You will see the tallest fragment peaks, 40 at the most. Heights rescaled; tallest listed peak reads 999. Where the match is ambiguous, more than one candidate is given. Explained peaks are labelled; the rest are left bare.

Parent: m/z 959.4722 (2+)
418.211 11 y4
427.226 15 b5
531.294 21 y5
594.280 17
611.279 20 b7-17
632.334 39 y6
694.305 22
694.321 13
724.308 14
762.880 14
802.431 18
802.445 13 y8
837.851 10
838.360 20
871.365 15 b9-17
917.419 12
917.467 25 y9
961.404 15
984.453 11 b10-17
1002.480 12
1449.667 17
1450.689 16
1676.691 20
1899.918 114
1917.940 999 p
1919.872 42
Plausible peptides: {"QGGALNSMEIDGLTLDAGR": "90%"}
Molecular formula: C78H132N24O30S
Precursor error: +1.9 ppm
Matched intensity: 76%
Backbone bonds with an ion: 6 of 18
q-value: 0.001
Neutral mass: 1916.930 Da
Peptide ends: one end was not made by the enzyme
Residues whose order the peaks leave open: Q1-L5, N6-I10, G12-L13, D16-R19

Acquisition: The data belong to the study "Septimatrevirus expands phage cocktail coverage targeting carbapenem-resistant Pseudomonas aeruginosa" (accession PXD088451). The proteins were cleaved with trypsin. The spectra were recorded on timsTOF HT.